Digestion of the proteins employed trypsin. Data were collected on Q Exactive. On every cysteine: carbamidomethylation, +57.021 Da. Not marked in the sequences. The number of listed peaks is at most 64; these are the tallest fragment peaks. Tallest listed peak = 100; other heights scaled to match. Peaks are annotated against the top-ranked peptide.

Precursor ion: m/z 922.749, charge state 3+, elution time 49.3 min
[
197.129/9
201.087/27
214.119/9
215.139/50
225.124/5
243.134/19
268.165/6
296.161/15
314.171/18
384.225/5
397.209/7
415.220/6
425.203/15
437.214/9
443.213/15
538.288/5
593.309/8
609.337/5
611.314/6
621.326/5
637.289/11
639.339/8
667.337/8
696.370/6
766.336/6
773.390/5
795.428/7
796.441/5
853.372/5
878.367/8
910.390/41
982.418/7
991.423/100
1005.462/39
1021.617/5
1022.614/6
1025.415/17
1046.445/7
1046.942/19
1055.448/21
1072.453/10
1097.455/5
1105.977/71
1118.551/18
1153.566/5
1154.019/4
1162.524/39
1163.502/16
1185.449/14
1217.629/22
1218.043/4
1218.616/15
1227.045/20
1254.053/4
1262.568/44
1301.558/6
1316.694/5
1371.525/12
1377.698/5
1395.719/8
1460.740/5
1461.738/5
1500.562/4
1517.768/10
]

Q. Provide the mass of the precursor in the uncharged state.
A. Evaluating 3 × (m/z − 1.00728) gives 2765.225 Da.

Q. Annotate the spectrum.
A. 201.087 -> int AE, 215.139 -> a2, 225.124 -> b2-18, 243.134 -> b2, 296.161 -> b3-18, 314.171 -> b3, 415.220 -> a4, 425.203 -> b4-18, 437.214 -> y3, 443.213 -> b4, 538.288 -> b5-18, 611.314 -> int PERVE, 637.289 -> y5, 639.339 -> b6-18, 766.336 -> y6, 853.372 -> y7, 878.367 -> y14^2+, 910.390 -> y8, 982.418 -> y16-18^2+, 991.423 -> y16^2+, 1025.415 -> y9, 1046.445 -> y17-18^2+, 1046.942 -> y17-17^2+, 1055.448 -> y17^2+, 1097.455 -> y18-17^2+, 1105.977 -> y18^2+, 1162.524 -> y19^2+, 1185.449 -> y10, 1218.043 -> y20-18^2+, 1227.045 -> y20^2+, 1254.053 -> y21-17^2+, 1262.568 -> y21^2+, 1371.525 -> y11, 1377.698 -> b12-18, 1395.719 -> b12, 1500.562 -> y12

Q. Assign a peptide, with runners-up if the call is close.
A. EIAELTQPERVEWCDGSEAEFDR (very high)
Probably co-isolated: AAALGGSVVLPAEDTPYGR, 2+, precursor 922.48. Ions: 214.119 -> b3, 384.225 -> b5, 1005.462 -> y9, 1118.551 -> y10, 1460.740 -> y14, 1517.768 -> y15